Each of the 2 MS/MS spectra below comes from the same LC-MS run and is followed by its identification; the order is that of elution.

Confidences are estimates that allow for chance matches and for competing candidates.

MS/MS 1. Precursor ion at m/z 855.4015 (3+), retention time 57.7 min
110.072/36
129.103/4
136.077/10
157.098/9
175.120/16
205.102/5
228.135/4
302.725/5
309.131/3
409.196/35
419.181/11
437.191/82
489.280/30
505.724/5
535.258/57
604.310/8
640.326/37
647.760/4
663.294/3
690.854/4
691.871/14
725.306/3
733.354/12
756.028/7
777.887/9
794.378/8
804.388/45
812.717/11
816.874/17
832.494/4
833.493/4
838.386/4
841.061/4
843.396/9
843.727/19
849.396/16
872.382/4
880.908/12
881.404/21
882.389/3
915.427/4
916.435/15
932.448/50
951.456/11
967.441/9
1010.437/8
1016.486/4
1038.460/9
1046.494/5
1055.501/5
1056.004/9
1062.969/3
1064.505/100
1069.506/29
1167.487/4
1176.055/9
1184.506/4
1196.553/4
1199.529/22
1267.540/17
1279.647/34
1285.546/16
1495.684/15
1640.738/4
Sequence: GAGGGHPEAFESSTPLHQAEDSQVR [secure, 99%]
Matched peaks: y19++ (1064.51), b6+ (437.19), y9++ (535.26), y8+ (932.45), y7+ (804.39), y11++ (640.33), imm. H (110.07), a6+ (409.20), y11+ (1279.65), y4+ (489.28), y9+ (1069.51), b10+ (881.40), b17++ (816.87), b14-H2O+ (1267.54), parent-H2O+++ (849.40), b14+ (1285.55), y1+ (175.12), b16+ (1495.68), b19++ (916.44), b18++ (880.91), y6+ (733.35), y17++ (951.46), y23+++ (812.72), b6-H2O+ (419.18), b21++ (1038.46), y19-NH3++ (1056.00), y14++ (777.89), y5+ (604.31), b11+ (1010.44), b11++ (505.72), y19-H2O++ (1055.50), y8-NH3+ (915.43), y12++ (690.85), b13+ (1184.51), int(QV) (228.14), int(GGGH) (309.13), b8+ (663.29)

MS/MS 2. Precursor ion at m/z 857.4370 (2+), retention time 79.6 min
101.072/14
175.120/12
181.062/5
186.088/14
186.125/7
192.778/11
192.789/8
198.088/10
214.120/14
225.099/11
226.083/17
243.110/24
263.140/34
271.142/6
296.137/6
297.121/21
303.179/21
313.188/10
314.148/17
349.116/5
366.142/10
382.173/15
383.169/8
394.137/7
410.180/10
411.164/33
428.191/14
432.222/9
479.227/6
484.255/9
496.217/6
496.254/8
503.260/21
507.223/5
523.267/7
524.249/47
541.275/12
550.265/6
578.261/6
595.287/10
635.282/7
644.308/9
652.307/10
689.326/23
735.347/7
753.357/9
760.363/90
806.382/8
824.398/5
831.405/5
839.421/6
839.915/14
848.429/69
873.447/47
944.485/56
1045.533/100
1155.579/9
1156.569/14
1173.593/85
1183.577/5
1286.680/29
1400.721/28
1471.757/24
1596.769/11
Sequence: QNANLQTAIAEAEQRG [secure, 99%]
Matched peaks: y10+ (1045.53), y7+ (760.36), y11+ (1173.59), parent-H2O++ (848.43), y9+ (944.49), y8+ (873.45), b5-NH3+ (524.25), b4-NH3+ (411.16), y12+ (1286.68), y13+ (1400.72), y14+ (1471.76), b2+ (243.11), y6+ (689.33), b3-NH3+ (297.12), b3+ (314.15), b2-NH3+ (226.08), int(NA) (186.09), y11-NH3+ (1156.57), b4+ (428.19), a1+ (101.07), b5+ (541.28), b2-H2O+ (225.10), b6-NH3+ (652.31), b4-H2O+ (410.18), b7-NH3+ (753.36), y11-H2O+ (1155.58), y10++ (523.27), b3-H2O+ (296.14), b8-NH3+ (824.40)

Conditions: Taxonomy: Homo sapiens. Conditions of this sample: material: saliva; clinical group: healthy. The fragments were produced by HCD.